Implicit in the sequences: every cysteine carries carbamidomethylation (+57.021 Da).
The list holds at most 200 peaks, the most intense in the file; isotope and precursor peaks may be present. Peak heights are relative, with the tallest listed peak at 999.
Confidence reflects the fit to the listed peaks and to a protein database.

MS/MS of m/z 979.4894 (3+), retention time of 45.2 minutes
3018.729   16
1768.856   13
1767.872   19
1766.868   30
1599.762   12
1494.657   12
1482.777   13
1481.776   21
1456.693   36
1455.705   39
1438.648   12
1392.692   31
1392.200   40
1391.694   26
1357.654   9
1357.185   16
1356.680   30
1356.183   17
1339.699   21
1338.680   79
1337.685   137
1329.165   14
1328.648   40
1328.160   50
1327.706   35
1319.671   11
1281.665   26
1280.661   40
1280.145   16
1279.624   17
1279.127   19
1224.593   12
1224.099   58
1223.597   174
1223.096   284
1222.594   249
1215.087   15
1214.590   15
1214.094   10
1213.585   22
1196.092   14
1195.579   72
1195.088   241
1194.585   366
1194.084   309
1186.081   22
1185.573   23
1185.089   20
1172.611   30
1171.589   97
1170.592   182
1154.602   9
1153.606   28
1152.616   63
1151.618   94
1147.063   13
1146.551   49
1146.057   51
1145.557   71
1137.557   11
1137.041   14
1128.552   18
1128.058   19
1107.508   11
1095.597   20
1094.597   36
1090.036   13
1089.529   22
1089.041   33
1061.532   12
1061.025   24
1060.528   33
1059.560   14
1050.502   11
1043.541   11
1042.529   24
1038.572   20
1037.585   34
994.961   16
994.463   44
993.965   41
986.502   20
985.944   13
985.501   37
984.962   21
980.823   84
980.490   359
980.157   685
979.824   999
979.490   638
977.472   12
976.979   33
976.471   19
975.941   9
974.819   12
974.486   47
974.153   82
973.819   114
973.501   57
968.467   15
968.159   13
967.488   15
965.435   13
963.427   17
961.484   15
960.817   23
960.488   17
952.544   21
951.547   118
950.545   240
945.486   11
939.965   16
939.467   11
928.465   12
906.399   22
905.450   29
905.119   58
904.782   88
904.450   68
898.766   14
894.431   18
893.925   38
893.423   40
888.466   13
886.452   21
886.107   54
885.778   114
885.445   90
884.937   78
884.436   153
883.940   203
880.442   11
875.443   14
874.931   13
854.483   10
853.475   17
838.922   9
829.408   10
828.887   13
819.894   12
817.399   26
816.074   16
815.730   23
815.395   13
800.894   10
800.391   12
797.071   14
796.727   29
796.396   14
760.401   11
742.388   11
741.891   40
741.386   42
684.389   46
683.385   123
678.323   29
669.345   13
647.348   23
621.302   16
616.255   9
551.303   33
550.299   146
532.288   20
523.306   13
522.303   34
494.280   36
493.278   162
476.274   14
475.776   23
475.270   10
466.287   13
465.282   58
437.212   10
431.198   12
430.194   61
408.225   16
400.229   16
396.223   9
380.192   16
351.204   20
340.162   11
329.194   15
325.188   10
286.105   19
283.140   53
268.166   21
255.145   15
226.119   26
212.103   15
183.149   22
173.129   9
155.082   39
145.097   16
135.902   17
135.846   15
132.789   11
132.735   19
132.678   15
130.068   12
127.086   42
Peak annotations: none made
Proposed peptide: no peptide assigned
Observed mass: 2935.446 Da

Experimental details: Origin (species): Mus musculus. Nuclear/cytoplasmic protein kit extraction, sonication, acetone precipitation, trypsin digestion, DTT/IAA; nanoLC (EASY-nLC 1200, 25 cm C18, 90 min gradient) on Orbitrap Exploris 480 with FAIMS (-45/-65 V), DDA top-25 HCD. Sample conditions: material: primary myoblasts; genotype: floxed control (Tnf flox); time: 2 days differentiation; extract: nuclear protein fraction. Digestion protease: trypsin. Run on Orbitrap Exploris 480, fragmented with HCD.